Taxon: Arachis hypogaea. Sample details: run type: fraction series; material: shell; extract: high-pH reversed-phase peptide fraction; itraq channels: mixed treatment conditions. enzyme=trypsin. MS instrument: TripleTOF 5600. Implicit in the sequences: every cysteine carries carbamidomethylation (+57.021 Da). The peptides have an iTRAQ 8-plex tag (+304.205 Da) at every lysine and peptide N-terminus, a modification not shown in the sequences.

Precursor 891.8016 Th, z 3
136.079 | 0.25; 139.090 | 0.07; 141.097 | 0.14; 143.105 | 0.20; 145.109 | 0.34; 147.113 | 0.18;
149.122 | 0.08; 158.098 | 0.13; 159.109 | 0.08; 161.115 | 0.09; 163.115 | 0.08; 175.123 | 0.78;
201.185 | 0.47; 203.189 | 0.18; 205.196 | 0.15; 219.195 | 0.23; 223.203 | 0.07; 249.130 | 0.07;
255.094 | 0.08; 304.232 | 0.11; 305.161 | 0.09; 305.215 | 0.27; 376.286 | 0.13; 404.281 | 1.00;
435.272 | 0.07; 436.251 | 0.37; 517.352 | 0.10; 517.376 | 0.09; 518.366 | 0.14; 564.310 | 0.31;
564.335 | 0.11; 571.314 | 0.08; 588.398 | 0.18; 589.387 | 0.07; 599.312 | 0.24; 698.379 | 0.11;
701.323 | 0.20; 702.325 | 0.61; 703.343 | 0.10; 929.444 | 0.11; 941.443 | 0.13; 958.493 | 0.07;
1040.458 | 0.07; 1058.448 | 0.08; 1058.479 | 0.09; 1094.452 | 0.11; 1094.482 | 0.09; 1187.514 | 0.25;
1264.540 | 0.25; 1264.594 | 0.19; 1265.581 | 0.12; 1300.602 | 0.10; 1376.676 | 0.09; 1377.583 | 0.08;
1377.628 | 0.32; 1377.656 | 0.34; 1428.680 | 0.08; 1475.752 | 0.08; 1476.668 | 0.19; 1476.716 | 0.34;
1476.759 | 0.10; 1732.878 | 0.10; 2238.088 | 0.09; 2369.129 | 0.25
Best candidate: MYVQDKIEEYSDEIFR (near certain, 99%)
Molecular formula: C106[13C]14H185N27[15N]2O37S
Intensity explained: 18%
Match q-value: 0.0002
Protein: Ferredoxin--NADP reductase, chloroplastic (Ahy_Scaffold6g107842, A0A444WPH6)
Position in protein: 309-324
Protein's organism: Arachis hypogaea
Assigned peaks:
136.079 | 0.25 (?); 139.090 | 0.07 (?); 141.097 | 0.14 (?); 143.105 | 0.20 (?); 145.109 | 0.34 (?); 147.113 | 0.18 (?);
149.122 | 0.08 (?); 158.098 | 0.13 (?); 159.109 | 0.08 (?); 161.115 | 0.09 (?); 163.115 | 0.08 (?); 175.123 | 0.78 (?);
201.185 | 0.47 (?); 203.189 | 0.18 (?); 205.196 | 0.15 (?); 219.195 | 0.23 (?); 223.203 | 0.07 (?); 249.130 | 0.07 (?);
255.094 | 0.08 (?); 304.232 | 0.11 (?); 305.161 | 0.09 (y2-NH3); 305.215 | 0.27 (?); 376.286 | 0.13 (?); 404.281 | 1.00 (?);
435.272 | 0.07 (y3); 436.251 | 0.37 (b1); 517.352 | 0.10 (?); 517.376 | 0.09 (?); 518.366 | 0.14 (?); 564.310 | 0.31 (y4);
564.335 | 0.11 (?); 571.314 | 0.08 (a2); 588.398 | 0.18 (?); 589.387 | 0.07 (?); 599.312 | 0.24 (b2); 698.379 | 0.11 (b3);
701.323 | 0.20 (?); 702.325 | 0.61 (?); 703.343 | 0.10 (?); 929.444 | 0.11 (y7); 941.443 | 0.13 (?); 958.493 | 0.07 (?);
1040.458 | 0.07 (y8-H2O); 1058.448 | 0.08 (?); 1058.479 | 0.09 (y8); 1094.452 | 0.11 (?); 1094.482 | 0.09 (?); 1187.514 | 0.25 (y9);
1264.540 | 0.25 (?); 1264.594 | 0.19 (?); 1265.581 | 0.12 (?); 1300.602 | 0.10 (y10); 1376.676 | 0.09 (?); 1377.583 | 0.08 (?);
1377.628 | 0.32 (?); 1377.656 | 0.34 (?); 1428.680 | 0.08 (?); 1475.752 | 0.08 (?); 1476.668 | 0.19 (?); 1476.716 | 0.34 (?);
1476.759 | 0.10 (?); 1732.878 | 0.10 (y11); 2238.088 | 0.09 (y15); 2369.129 | 0.25 (?)